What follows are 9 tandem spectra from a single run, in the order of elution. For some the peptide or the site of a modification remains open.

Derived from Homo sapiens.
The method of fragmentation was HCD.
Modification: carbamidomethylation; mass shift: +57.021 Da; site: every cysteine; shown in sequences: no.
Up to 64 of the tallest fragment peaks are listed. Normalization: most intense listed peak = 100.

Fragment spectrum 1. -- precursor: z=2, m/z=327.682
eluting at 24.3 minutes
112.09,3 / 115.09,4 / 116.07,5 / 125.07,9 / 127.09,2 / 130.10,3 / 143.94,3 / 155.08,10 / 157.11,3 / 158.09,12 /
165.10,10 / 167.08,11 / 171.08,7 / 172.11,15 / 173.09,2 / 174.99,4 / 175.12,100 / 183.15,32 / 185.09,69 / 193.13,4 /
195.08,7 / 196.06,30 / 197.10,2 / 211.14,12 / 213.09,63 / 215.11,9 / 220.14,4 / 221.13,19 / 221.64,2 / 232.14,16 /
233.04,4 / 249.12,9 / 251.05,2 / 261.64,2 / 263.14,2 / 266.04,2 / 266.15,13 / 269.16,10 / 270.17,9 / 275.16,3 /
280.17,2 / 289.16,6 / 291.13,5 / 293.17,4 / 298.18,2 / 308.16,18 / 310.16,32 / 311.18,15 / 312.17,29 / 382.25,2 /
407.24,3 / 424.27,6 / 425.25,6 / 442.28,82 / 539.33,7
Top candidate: DPLPGR - moderate; or DPIPGR - very weak
The I/L forms fit the peaks equally well.
Peak assignments (best match):
112.09 imm(R-NH3)
127.09 int PG-CO
155.08 int PG
157.11 y1-H2O
158.09 y1-NH3
175.12 y1
183.15 int PL-CO
185.09 a2
195.08 b2-H2O
211.14 int PL
213.09 b2
215.11 y2-NH3
221.64 y4²⁺
232.14 y2
270.17 y5²⁺
298.18 a3
308.16 b3-H2O
311.18 y3-H2O
312.17 y3-NH3
424.27 y4-H2O
425.25 y4-NH3
442.28 y4
539.33 y5

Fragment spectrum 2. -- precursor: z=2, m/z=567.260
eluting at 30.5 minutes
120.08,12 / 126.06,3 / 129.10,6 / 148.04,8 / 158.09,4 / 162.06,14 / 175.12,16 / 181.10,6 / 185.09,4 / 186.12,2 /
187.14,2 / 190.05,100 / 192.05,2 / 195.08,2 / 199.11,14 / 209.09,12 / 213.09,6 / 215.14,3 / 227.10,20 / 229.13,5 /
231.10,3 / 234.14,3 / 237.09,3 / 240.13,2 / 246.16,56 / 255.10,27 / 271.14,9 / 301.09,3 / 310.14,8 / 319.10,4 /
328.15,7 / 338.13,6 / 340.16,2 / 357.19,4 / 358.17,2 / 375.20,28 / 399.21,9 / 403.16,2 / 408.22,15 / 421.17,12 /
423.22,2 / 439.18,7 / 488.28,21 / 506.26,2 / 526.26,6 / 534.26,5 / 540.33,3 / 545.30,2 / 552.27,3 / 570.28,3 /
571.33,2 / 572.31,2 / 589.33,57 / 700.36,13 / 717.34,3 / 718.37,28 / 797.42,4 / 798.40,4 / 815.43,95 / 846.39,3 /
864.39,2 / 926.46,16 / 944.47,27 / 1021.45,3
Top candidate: [+42.0106]-M[+15.9949]EPETLEAR - very strong
Modified residues: acetylation on the N-terminus and oxidation on M1 | Order taken from the database: none
Peak assignments:
158.09 y1-NH3
162.06 a1
175.12 y1
187.14 int TL-CO
190.05 b1
199.11 int EP-CO
209.09 int EP-H2O
213.09 int ET-H2O
215.14 int TL
227.10 int EP
229.13 y2-NH3
231.10 int ET
246.16 y2
255.10 b2-CH4SO
301.09 b2-H2O
310.14 int PET-H2O
319.10 b2
328.15 int PET
357.19 y3-H2O
358.17 y3-NH3
375.20 y3
399.21 y7-H2O²⁺
408.22 y7²⁺
488.28 y4
570.28 int PETLE
589.33 y5
700.36 y6-H2O
718.37 y6
797.42 y7-H2O
798.40 y7-NH3
815.43 y7
926.46 y8-H2O
944.47 y8

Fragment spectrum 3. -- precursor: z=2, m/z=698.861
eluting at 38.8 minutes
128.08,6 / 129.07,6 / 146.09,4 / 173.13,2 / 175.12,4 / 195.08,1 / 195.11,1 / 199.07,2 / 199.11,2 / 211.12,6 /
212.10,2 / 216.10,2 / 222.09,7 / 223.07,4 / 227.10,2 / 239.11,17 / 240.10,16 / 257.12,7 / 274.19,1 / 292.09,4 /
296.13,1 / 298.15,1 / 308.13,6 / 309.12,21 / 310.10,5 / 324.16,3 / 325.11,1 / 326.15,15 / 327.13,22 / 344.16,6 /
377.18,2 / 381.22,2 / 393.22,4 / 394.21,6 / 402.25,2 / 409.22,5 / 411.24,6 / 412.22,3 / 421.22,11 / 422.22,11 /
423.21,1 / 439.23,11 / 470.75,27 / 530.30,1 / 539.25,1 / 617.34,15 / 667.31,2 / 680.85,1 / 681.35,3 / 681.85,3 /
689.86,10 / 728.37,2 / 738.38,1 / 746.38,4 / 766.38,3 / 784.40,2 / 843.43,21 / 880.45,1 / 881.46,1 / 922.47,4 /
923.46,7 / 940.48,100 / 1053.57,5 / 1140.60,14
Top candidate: QQSLPPESQQVR - very strong
Modified residues: none | Order taken from the database: none
Peak assignments:
175.12 y1
195.11 int PP
199.11 int PE-CO
216.10 int QS
227.10 int PE
239.11 b2-H2O
240.10 b2-NH3
257.12 b2
274.19 y2
324.16 int PPE
326.15 b3-H2O
327.13 b3-NH3
344.16 b3
402.25 y3
422.22 y7²⁺
439.23 b4-H2O
470.75 y8²⁺
530.30 y4
539.25 int PPESQ
617.34 y5
667.31 int PPESQQ
689.86 prec-H2O²⁺
728.37 y6-H2O
746.38 y6
843.43 y7
922.47 y8-H2O
923.46 y8-NH3
940.48 y8
1053.57 y9
1140.60 y10

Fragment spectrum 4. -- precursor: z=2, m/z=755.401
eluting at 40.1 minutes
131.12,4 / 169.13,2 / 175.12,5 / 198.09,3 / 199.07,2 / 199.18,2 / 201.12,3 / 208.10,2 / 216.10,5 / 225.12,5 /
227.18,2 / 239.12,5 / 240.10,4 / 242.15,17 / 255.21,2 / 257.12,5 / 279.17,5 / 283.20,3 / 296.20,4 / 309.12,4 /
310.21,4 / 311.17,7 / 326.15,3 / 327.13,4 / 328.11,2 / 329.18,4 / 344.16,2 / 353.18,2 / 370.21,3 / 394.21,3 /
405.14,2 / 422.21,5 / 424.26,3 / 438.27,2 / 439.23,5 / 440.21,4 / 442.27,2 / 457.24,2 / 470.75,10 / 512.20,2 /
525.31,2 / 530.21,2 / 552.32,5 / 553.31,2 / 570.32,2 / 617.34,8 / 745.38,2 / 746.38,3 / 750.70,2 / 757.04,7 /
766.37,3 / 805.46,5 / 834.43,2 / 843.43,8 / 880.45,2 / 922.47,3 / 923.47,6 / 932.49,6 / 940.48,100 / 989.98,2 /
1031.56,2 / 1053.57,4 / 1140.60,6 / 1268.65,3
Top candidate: LQQSLPPESQQVR - very strong
Modified residues: none | Order taken from the database: L1-Q2, S9-V12
Peak assignments:
175.12 y1
198.09 int QS-H2O
201.12 int SL
216.10 int QS
225.12 b2-NH3
242.15 b2
257.12 int QQ
311.17 int QSL-H2O
326.15 int QQS-H2O
329.18 int QSL
344.16 int QQS
353.18 b3-NH3
370.21 b3
439.23 b4-H2O
440.21 b4-NH3
457.24 b4
470.75 y8²⁺
552.32 b5-H2O
570.32 b5
617.34 y5
746.38 y6
843.43 y7
922.47 y8-H2O
923.47 y8-NH3
940.48 y8
1053.57 y9
1140.60 y10
1268.65 y11

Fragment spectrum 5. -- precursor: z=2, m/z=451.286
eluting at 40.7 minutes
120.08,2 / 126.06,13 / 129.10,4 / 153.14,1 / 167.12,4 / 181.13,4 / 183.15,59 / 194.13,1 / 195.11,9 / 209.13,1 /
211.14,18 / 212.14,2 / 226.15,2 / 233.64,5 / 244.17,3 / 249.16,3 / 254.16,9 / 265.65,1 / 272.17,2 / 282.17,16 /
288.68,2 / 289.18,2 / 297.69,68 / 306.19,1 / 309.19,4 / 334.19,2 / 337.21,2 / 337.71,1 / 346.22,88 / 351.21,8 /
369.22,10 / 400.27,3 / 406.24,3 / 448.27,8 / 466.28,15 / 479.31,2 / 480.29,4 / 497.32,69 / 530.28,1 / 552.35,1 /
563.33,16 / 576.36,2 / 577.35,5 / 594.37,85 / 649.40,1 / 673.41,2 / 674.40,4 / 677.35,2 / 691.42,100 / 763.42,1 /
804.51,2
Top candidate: PLPPPRPK - very strong
Modified residues: none | Order taken from the database: P7-K8
Peak assignments:
129.10 y1-H2O
167.12 int PP-CO
183.15 a2
195.11 int PP
211.14 b2
226.15 y2-H2O
244.17 y2
249.16 y4²⁺
254.16 int PR
289.18 y5-NH3²⁺
297.69 y5²⁺
346.22 y6²⁺
351.21 int PPR
369.22 b7-H2O²⁺
400.27 y3
448.27 int PPPR
479.31 y4-H2O
480.29 y4-NH3
497.32 y4
577.35 y5-NH3
594.37 y5
674.40 y6-NH3
691.42 y6
804.51 y7

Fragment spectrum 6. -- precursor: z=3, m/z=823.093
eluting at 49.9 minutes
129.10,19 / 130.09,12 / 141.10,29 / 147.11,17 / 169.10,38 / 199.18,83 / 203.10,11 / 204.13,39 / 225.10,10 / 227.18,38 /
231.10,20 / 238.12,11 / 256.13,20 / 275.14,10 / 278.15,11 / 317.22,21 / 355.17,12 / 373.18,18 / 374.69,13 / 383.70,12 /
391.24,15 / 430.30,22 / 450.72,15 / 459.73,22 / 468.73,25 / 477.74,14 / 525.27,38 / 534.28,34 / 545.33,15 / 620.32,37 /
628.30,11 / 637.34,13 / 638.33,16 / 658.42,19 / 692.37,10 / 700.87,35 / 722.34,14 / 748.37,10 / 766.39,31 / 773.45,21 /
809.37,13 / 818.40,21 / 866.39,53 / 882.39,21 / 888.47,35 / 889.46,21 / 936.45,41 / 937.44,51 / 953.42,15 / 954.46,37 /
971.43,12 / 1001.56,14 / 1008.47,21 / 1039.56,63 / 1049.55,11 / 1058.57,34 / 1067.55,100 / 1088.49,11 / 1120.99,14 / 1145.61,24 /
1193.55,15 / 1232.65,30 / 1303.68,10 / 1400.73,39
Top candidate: ESRPPAQTSLPASSGLDDLDLLGK - very strong
Modified residues: none | Order taken from the database: E1-R3, P4-A6, T8-S9
Peak assignments:
129.10 y1-H2O
130.09 y1-NH3
141.10 int PA-CO
147.11 y1
169.10 int PA
204.13 y2
238.12 int PAS-H2O
256.13 int PAS
275.14 b5-H2O²⁺
317.22 y3
355.17 b3-H2O
373.18 b3
374.69 b7-H2O²⁺
383.70 b7²⁺
430.30 y4
468.73 b9-H2O²⁺
477.74 b9²⁺
525.27 b10-H2O²⁺
534.28 b10²⁺
545.33 y5
620.32 b6-H2O
638.33 b6
658.42 y6
700.87 y14²⁺
748.37 b7-H2O
766.39 b7
773.45 y7
888.47 y8
936.45 b9-H2O
937.44 b9-NH3
954.46 b9
1001.56 y9
1039.56 a10
1049.55 b10-H2O
1058.57 y10
1067.55 b10
1145.61 y11
1232.65 y12
1303.68 y13
1400.73 y14
Probably co-isolated: LLTEM[+15.9949]VMSHSQGGAAAGSSEDLMK, charge 3, m/z 822.71; its peaks: b2 227.18, y2 278.15, y3 391.24, y6 722.34, y7 809.37, y8 866.39, y10 1008.47, y13 1193.55

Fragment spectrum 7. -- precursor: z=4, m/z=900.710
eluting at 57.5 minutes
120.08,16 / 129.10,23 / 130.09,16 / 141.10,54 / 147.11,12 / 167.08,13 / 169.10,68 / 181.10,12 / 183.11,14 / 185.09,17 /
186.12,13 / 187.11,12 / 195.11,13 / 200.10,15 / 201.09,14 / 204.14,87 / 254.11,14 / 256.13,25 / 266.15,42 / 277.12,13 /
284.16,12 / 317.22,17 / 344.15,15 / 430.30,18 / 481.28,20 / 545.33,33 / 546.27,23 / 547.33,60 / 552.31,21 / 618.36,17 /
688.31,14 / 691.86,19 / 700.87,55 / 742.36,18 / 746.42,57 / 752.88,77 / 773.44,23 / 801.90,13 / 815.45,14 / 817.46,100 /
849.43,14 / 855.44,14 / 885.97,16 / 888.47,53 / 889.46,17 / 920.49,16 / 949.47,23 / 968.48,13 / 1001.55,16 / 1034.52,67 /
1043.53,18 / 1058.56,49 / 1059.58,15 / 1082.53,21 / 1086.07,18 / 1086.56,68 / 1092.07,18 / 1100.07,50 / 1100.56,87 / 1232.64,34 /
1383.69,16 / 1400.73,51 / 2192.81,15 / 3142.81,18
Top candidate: PPAPALAQAPSMESRPPAQTSLPASSGLDDLDLLGK picked at isotope +1 - moderate; or PPAPALAQAPSMESRPPAQ[+0.9840]TSLPASSGLDDLDLLGK - very weak
Deamidation and a 13C precursor both add about 1 Da.
Peak assignments (best match):
129.10 y1-H2O
130.09 y1-NH3
141.10 int PA-CO
147.11 y1
167.08 int PS-H2O
169.10 int PA
185.09 int PS
186.12 y2-H2O
187.11 y2-NH3
195.11 b2
200.10 int AQ
204.14 y2
256.13 int APS
266.15 b3
317.22 y3
344.15 int LDD
430.30 y4
481.28 int PALAQ
545.33 y5
547.33 b6
552.31 int PALAQA
618.36 b7
688.31 int PSMESR
691.86 y14-H2O²⁺
700.87 y14²⁺
746.42 b8
752.88 b15²⁺
773.44 y7
817.46 b9
888.47 y8
949.47 b19²⁺
1001.55 b11
1034.52 b21-H2O²⁺
1043.53 b21²⁺
1058.56 y10
1100.07 b22²⁺
1100.56 b22²⁺ 13C
1232.64 y12
1383.69 y14-NH3
1400.73 y14

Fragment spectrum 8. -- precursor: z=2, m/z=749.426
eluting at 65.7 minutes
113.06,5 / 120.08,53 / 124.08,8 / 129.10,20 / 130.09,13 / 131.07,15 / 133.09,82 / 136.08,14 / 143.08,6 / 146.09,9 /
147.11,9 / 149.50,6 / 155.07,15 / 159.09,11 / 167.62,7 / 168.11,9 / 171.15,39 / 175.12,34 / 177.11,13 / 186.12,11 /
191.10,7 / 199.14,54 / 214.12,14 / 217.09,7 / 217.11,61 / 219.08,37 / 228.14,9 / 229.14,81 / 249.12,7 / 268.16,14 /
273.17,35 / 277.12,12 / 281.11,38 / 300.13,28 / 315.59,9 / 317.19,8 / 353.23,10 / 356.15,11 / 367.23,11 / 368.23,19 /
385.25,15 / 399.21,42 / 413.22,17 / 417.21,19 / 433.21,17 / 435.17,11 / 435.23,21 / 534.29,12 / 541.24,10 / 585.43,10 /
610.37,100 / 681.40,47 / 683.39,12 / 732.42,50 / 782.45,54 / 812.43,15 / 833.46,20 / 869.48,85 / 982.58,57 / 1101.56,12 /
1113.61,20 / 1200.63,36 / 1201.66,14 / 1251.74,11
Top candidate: VVVSMLSTAPQPIR - very strong
Modified residues: none | Order taken from the database: P10-Q11, P12-I13
Peak assignments:
171.15 a2
175.12 y1
199.14 b2
367.23 b4-H2O
368.23 y3-NH3
385.25 b4
417.21 int VVSM
610.37 y5
681.40 y6
782.45 y7
869.48 y8
982.58 y9
1113.61 b11
1200.63 y11

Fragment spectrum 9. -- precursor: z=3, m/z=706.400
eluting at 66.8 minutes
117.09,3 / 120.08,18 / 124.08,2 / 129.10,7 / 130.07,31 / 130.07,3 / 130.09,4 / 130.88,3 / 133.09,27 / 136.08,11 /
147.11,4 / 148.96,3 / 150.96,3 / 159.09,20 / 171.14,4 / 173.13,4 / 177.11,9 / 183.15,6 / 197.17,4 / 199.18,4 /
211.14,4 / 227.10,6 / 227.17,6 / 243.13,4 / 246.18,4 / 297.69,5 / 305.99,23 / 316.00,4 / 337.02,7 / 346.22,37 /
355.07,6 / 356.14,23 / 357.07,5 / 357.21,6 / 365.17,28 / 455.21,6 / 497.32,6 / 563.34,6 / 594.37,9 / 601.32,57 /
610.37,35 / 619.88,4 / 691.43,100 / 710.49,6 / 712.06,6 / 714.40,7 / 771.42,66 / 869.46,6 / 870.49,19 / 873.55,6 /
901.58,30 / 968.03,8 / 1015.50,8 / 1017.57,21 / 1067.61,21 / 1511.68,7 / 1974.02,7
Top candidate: KILELLYSWTVGLPEEVK - strong
Modified residues: none | Order taken from the database: K1-L6, S8-T10, P14-E16
Peak assignments:
129.10 y1-H2O
130.09 y1-NH3
136.08 imm(Y)
147.11 y1
159.09 imm(W)
246.18 y2
356.14 int PEE
357.21 y3-H2O
455.21 int PEEV
601.32 y5
710.49 b6
714.40 y6
771.42 y7
870.49 y8
873.55 b7